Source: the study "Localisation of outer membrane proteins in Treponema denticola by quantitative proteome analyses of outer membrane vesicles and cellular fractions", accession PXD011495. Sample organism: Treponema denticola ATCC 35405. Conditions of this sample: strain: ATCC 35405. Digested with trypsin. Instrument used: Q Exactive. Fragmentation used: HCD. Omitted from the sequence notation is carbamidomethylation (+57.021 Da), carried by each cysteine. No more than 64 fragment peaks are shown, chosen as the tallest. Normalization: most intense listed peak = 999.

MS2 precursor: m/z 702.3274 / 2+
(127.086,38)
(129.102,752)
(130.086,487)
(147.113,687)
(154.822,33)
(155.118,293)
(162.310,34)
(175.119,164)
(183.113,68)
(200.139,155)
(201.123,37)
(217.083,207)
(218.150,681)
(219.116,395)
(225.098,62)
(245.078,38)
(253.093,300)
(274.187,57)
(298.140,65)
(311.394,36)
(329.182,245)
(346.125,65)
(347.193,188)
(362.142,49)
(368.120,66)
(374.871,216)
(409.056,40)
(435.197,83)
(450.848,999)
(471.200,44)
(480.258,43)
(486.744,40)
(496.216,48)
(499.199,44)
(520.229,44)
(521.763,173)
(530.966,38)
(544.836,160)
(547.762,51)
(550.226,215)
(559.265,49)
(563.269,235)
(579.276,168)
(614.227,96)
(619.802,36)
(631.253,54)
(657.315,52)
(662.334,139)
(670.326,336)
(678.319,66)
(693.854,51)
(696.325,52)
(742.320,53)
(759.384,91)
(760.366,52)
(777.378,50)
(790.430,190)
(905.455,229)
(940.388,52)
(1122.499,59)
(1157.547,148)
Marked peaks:
mz,ion
129.102,y1-18
147.113,y1
218.150,y2
130.086,y1-17
219.116,a2
670.326,parent-64(2+)
253.093,int DH
329.182,y3-18
563.269,y5
905.455,y8
550.226,b5-64
217.083,int TD
790.430,y7
347.193,y3
521.763,y9(2+)
579.276,y10(2+)
200.139,y2-18
1157.547,y10
662.334,y6
614.227,b5
435.197,b4-64
183.113,b2-64
368.120,int DHD
678.319,b6-64
346.125,int TDE
298.140,b3-64
225.098,int DH-28
742.320,b6
362.142,b3
496.216,int DHDK
471.200,a4
520.229,b9-18(2+)
499.199,b4
480.258,int HDKV
245.078,int DE
201.123,y2-17
619.802,y11-18(2+)
What it could be:
- M[Oxidation]VDHDKVTDEAK, probability 99%
Modified residues: oxidation on M1 | Matched intensity: 72% | Backbone bonds with an ion: 9 of 11 | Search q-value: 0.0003 | Protein match: ATP-dependent protease ATPase subunit HslU (hslU, Q73NE3) | Measured neutral mass: 1402.640 Da | Order taken from the database: M1-V2, T8-D9